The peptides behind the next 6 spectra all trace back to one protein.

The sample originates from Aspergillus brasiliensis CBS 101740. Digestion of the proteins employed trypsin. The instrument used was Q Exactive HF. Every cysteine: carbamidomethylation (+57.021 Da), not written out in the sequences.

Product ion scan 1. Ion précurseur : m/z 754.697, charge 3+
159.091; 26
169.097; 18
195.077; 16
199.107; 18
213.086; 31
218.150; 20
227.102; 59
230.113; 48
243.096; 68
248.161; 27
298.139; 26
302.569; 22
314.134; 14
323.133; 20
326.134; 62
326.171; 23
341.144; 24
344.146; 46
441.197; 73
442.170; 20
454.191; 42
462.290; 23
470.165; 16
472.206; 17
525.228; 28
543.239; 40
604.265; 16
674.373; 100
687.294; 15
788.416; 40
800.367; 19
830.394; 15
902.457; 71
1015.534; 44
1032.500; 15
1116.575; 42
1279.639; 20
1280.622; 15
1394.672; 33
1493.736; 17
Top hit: (ac)-AETQAPEVDYTLNNPDTLTK - almost certain
Matched peaks:
y2 +TK 248.161
y4 +TL 462.290
y6 +PD 674.373
y7 +N 788.416
y8 +N 902.457
y9 +L 1015.534
y10 +T 1116.575
y11 +Y 1279.639
y12 +D 1394.672
y13 +V 1493.736
b2 +(ac)-AE 243.096
b3 +T 344.146
b4 +Q 472.206
b5 +A 543.239
b3-H2O 326.134
b4-H2O 454.191
b5-H2O 525.228
AP internal 169.097
PE-CO internal 199.107
PD internal 213.086
PE internal 227.102
TQ internal 230.113
APE internal 298.139
PDT internal 314.134
PEV internal 326.171
PEVD internal 441.197

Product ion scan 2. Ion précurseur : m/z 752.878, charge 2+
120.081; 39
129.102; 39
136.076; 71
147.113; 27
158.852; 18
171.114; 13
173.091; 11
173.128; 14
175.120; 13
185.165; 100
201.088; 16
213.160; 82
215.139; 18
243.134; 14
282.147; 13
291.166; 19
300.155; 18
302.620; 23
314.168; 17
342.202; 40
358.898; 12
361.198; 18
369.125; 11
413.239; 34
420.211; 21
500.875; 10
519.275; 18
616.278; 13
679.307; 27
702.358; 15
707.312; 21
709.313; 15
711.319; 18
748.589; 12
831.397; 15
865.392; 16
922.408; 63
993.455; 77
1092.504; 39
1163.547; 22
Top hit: VLEAVAGWCVEGSK - almost certain
Matched peaks:
y1 +K 147.113
y3 +GS 291.166
y4 +E 420.211
y5 +V 519.275
y6 +C 679.307
y7 +W 865.392
y8 +G 922.408
y9 +A 993.455
y10 +V 1092.504
y11 +A 1163.547
b2 +VL 213.160
b3 +E 342.202
b4 +A 413.239
y1-H2O 129.102
a2 185.165
AV internal 171.114
EA-CO internal 173.091
EA internal 201.088
LE-CO internal 215.139
LE internal 243.134
EAV-H2O internal 282.147
EAV internal 300.155
LEA internal 314.168

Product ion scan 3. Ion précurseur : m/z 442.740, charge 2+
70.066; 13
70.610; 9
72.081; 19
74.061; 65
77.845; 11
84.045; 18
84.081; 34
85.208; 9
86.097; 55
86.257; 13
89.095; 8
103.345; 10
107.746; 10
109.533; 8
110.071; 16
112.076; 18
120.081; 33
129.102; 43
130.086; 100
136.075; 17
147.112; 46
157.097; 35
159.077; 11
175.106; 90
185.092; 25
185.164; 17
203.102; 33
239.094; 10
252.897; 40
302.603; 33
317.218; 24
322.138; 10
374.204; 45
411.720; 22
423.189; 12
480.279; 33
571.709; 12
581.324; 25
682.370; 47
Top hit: TTTTYGLK - almost certain
Matched peaks:
y1 +K 147.112
y3 +GL 317.218
y4 +Y 480.279
y5 +T 581.324
y6 +T 682.370
b2 +TT 203.102
y1-H2O 129.102
y1-NH3 130.086
b2-H2O 185.092
a1 74.061
a2 175.106
TYG internal 322.138
TTYG internal 423.189
immonium K-NH3 84.081
immonium L/I 86.097
immonium Y 136.075

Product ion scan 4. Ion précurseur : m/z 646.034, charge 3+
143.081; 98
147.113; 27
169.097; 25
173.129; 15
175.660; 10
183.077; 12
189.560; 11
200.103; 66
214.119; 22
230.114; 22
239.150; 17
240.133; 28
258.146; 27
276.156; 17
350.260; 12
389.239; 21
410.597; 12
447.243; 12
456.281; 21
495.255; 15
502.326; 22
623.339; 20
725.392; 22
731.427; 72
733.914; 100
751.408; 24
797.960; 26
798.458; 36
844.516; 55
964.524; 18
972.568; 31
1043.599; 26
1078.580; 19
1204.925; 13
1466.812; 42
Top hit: AAAQKPPTQAQITQLIEK - almost certain
Matched peaks:
y1 +K 147.113
y2 +E 276.156
y3 +I 389.239
y4 +L 502.326
y6 +TQ 731.427
y7 +I 844.516
y8 +Q 972.568
y9 +A 1043.599
y13 1466.812
y13++ 733.914
y14++ +K 797.960
b2 +AA 143.081
b3 +A 214.119
b9++ 447.243
b10 +A 964.524
y2-H2O 258.146
y13-NH3++ 725.392
AQ internal 200.103
TQ internal 230.114
ITQL internal 456.281
PPTQA internal 495.255
y14++ 13C 798.458

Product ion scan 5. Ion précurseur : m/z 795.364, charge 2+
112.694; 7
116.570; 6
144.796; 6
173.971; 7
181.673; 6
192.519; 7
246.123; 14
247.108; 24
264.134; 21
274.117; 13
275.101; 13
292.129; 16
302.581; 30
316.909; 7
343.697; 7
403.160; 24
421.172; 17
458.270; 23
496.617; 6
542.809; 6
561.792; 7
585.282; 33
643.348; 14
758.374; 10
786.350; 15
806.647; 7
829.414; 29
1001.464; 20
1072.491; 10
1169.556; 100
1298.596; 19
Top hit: QYEPAGDADNAPVSR - almost certain
Matched peaks:
y4 458.270
y6 +NA 643.348
y7 +D 758.374
y8 +A 829.414
y10 +GD 1001.464
y11 +A 1072.491
y12 +P 1169.556
y12++ 585.282
y13 +E 1298.596
b2 +QY 292.129
b3 +E 421.172
b2-H2O 274.117
b2-NH3 275.101
b3-H2O 403.160
a2 264.134
precursor-H2O++ 786.350

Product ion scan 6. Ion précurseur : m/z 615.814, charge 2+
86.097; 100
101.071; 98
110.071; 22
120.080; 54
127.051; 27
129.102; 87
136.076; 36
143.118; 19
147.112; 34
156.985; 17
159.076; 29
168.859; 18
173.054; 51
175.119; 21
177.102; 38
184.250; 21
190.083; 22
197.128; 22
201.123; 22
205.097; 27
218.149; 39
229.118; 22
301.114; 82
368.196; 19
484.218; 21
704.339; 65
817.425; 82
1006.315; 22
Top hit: GDQLLEEEVAK - almost certain
Matched peaks:
y1 +K 147.112
y2 +A 218.149
y6 704.339
y7 +L 817.425
b2 +GD 173.054
b3 +Q 301.114
y1-H2O 129.102
y2-NH3 201.123
EV internal 229.118
immonium L/I 86.097
immonium Q 101.071

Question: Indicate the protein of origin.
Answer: Peptidase M24 domain-containing protein (ASPBRDRAFT_210969, A0A1L9U6A5).

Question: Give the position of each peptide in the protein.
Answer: AETQAPEVDYTLNNPDTLTK (2-21), VLEAVAGWCVEGSK (32-45), GDQLLEEEVAK (53-63), AAAQKPPTQAQITQLIEK (179-196), TTTTYGLK (271-278), QYEPAGDADNAPVSR (324-338).

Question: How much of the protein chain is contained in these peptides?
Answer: A total of 86 of 406 residues (21%).